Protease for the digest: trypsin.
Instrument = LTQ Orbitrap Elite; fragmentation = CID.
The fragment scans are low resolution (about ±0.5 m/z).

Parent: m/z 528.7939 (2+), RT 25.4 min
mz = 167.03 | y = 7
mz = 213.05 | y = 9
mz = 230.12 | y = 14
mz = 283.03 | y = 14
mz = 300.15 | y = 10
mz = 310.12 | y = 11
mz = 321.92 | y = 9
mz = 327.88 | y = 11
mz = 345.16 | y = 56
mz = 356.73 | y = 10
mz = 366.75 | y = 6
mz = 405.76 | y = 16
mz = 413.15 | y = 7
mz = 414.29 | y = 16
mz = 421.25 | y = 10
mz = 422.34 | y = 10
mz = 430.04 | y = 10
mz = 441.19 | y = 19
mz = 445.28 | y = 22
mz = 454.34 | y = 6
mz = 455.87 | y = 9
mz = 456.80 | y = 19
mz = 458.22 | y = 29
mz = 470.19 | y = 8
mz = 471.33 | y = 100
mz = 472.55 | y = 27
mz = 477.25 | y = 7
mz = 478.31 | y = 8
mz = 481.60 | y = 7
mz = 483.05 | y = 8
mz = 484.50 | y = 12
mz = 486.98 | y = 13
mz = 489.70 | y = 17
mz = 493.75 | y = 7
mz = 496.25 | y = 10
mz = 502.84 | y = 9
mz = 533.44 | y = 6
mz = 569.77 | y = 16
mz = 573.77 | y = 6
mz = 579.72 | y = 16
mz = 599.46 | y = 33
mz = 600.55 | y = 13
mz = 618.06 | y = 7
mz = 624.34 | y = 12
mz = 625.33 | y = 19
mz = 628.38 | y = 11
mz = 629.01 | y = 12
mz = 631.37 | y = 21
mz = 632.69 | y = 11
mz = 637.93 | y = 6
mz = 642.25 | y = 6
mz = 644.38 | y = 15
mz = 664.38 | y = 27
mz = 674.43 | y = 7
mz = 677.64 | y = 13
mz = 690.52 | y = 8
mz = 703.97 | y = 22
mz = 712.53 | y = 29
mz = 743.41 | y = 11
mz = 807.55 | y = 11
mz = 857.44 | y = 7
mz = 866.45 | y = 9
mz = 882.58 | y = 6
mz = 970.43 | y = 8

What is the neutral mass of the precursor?
1055.573 Da, which is the difference m/z − 1.00728 multiplied by 2.

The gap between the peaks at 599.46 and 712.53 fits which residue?
The distance between the peaks is 113.07, which fits the residue mass of leucine or isoleucine (L/I), 113.08.

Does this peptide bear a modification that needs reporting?
No, none.

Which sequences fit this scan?
NDDLKPAKR (prob. 99%)

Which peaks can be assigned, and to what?
213.05 (b2-NH3); 230.12 (b2); 345.16 (b3); 356.73 (y6²⁺); 414.29 (y7²⁺); 441.19 (b4-NH3); 454.34 (y4-NH3); 458.22 (b4); 471.33 (y4); 599.46 (y5); 600.55 (y5 13C); 712.53 (y6); 882.58 (b8)

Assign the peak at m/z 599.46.
Identity of m/z 599.46: y5 - the last 5 residues (KPAKR), charge 1+.

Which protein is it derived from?
Complement C5 (C5, P01031), residues 149 to 157.

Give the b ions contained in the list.
b2, b3, b4 and b8.